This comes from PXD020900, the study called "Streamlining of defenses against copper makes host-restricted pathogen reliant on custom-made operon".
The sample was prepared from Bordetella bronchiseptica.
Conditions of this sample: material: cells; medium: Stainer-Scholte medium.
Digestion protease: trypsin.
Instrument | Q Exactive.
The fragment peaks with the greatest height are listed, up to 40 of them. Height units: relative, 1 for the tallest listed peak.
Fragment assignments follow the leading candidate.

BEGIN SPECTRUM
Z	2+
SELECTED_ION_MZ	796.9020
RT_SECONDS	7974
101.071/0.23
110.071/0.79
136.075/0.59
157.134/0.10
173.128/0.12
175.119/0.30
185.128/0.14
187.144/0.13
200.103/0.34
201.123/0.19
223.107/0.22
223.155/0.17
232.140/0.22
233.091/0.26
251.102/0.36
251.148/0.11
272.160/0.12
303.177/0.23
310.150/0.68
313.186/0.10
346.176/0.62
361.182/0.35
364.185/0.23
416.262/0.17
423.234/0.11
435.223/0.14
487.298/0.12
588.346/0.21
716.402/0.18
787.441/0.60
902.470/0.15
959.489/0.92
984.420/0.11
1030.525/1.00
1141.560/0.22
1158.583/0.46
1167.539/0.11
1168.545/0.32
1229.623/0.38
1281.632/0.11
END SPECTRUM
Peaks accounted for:
y1 +R	175.119
y2 +G	232.140
y3 +A	303.177
y4 +L	416.262
y5 +A	487.298
y6 +T	588.346
y7 +Q	716.402
y8 +A	787.441
y9 +D	902.470
y10 +G	959.489
y11 +A	1030.525
y12 +Q	1158.583
y13 +A	1229.623
b2 +YS	251.102
b3 +L	364.185
b4 +A	435.223
y12-NH3	1141.560
b2-H2O	233.091
b3-H2O	346.176
a2	223.107
int LA-CO	157.134
int SL-CO	173.128
int LA	185.128
int AQ	200.103
int SL	201.123
int SLA	272.160
int LAQ	313.186
Q immonium	101.071
Y immonium	136.075
Likeliest peptide: YSLAQAGDAQTALAGR
Est. probability: 99%
Other possibilities: none in contention
Chemical formula: C67H109N21O24; Error: -3.8 ppm; Share of listed intensity explained: 75%; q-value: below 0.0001; From protein: Oxidoreductase, zinc-binding dehydrogenase family protein (L490_1684, A0ABR4RC51); Protein positions: 303-318; Taxon: Bordetella bronchiseptica; Precursor neutral mass: 1591.789 Da; Residues the ladder does not order: Y1-S2
Another precursor seems to contribute: TAHIALLC(+57.02)YADGER/2 at m/z 795.39, with b3 310.150, y3 361.182, b4 423.234, y10 1167.539